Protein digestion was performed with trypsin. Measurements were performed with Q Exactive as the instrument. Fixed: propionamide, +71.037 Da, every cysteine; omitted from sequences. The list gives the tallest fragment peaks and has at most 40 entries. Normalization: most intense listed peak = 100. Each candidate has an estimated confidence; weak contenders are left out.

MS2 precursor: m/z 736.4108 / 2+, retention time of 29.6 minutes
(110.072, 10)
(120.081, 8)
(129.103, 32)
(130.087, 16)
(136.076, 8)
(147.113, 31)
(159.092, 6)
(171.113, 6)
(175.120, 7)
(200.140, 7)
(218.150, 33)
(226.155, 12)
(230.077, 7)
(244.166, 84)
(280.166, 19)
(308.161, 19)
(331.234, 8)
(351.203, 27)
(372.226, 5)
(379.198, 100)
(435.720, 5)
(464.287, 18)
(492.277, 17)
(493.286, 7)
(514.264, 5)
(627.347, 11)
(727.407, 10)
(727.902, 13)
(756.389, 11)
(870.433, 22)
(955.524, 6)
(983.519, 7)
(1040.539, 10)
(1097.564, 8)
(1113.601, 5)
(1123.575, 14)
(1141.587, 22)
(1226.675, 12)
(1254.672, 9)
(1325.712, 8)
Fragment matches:
- y1 +K, 147.113
- y2 +A, 218.150
- y3 +I, 331.234
- b4, 514.264
- b5 +I, 627.347
- b6 +E, 756.389
- b7 +N, 870.433
- b7^2, 435.720
- b8 +L, 983.519
- b9 +G, 1040.539
- b10 +T, 1141.587
- b11 +I, 1254.672
- b12 +A, 1325.712
- y1-H2O, 129.103
- y1-NH3, 130.087
- y2-H2O, 200.140
- b10-H2O, 1123.575
- a8, 955.524
- a11, 1226.675
- precursor-H2O^2, 727.407
- precursor-NH3^2, 727.902
Top candidate: REEVIENLGTIAK
Confidence: 99%
Formula: C63H110N18O22 | Intensity explained: 44%